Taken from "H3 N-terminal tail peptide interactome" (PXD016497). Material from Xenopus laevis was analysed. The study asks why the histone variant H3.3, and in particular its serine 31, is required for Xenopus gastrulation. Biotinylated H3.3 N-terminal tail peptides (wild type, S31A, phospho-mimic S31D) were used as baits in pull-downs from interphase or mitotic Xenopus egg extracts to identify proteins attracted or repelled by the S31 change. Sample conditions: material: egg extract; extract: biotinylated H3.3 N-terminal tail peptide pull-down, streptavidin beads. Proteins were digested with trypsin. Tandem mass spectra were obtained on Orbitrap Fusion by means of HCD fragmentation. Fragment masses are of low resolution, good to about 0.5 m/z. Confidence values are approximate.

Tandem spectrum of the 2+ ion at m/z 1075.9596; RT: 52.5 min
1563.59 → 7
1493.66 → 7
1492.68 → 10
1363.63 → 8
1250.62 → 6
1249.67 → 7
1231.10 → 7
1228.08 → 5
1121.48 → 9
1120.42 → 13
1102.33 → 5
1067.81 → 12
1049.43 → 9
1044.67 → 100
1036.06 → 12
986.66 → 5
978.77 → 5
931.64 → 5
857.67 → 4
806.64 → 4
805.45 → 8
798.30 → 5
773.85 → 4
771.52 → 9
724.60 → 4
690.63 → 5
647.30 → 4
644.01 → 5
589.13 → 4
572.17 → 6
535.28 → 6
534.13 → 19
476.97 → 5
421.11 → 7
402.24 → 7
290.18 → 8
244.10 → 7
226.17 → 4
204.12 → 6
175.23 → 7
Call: SEQDQAENEAEDSAILMDR
Posterior probability: 99%
Modifications: none; Molecular formula: C84H135N25O39S; Matched intensity: 44%; Bond coverage: 12 of 18
Peaks accounted for: y1 (175.23), y2 (290.18), y3 (421.11), y4 (534.13), y5 (647.30), y7 (805.45), y9 (1049.43), y10 (1120.42), y11 (1249.67), y12 (1363.63), y13 (1492.68), y14 (1563.59), b10 (1102.33), b7-NH3 (771.52), precursor-NH3^2 (1067.81), y4 13C (535.28), y7 13C (806.64), y10 13C (1121.48), y11 13C (1250.62), y13 13C (1493.66)